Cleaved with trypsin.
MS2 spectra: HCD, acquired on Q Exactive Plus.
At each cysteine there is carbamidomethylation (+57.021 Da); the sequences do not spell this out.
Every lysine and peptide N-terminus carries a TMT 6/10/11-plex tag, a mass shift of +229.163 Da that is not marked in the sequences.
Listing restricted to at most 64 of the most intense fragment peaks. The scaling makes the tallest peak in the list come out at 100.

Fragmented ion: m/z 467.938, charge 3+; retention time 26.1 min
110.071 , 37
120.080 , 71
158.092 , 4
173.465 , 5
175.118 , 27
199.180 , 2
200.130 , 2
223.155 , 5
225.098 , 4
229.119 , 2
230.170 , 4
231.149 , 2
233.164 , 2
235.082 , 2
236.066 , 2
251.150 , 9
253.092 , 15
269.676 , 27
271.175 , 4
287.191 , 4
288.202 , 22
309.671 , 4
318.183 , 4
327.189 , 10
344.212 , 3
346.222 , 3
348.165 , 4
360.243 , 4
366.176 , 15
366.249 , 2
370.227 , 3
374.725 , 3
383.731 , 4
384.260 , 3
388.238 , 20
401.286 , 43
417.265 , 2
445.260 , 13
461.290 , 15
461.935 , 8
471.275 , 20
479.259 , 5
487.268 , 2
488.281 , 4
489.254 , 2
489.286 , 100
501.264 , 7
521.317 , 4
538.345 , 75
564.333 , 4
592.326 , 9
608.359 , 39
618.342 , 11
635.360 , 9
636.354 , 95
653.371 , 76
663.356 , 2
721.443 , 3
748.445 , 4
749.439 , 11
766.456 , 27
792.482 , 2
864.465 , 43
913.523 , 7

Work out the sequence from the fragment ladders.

Taking the precursor at m/z 467.938 with its charge of 3+, we get a neutral mass of 1400.792 Da.

Take water plus a proton (19.018) as the start and read the y series from the C-terminus:
y1 175.118: +156.100 = R
y2 288.202: +113.084 = L/I
y3 401.286: +113.084 = L/I
y4 538.345: +137.059 = H
y5 653.371: +115.026 = D
y6 766.456: +113.085 = L/I
y7 913.523: +147.067 = F
Last y -> MH+ (whole peptide): 488.28 = perhaps C(+57.02) + V, or M + Q, after taking off the terminal +229.16 (order unknown)

b ions in order from the N-terminus, measured from a proton (1.007):
b1 287.191: +286.184 = G with the terminal +229.16
b2 388.238: +101.047 = T
b3 489.286: +101.048 = T
b4 636.354: +147.068 = F
b5 749.439: +113.085 = L/I
b6 864.465: +115.026 = D

Spectrum assigned to GTTFIDHLLR (calc. 1400.798 Da). The steps do not tell L from I, so the letters chosen there are not shown by the ladders.

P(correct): 99%
Peak identities: 110.071: imm(H), 120.080: imm(F), 158.092: y1-NH3+, 175.118: y1+, 223.155: internal HL-CO, 225.098: internal DH-CO, 229.119: internal ID, 230.170: intact tag, 251.150: internal HL, 253.092: internal DH, 269.676: y4++, 271.175: y2-NH3+, 287.191: b1+, 288.202: y2+, 318.183: y5-H2O++, 327.189: y5++, 360.243: a2+, 366.176: internal IDH, 370.227: b2-H2O+, 374.725: y6-H2O++, 383.731: y6++, 384.260: y3-NH3+, 388.238: b2+, 401.286: y3+, 461.290: a3+, 461.935: precursor-H2O+++, 471.275: b3-H2O+, 479.259: internal IDHL, 489.286: b3+, 501.264: b7++, 521.317: y4-NH3+, 538.345: y4+, 608.359: a4+, 618.342: b4-H2O+, 635.360: y5-H2O+, 636.354: b4+, 653.371: y5+, 721.443: a5+, 748.445: y6-H2O+, 749.439: b5+, 766.456: y6+, 864.465: b6+, 913.523: y7+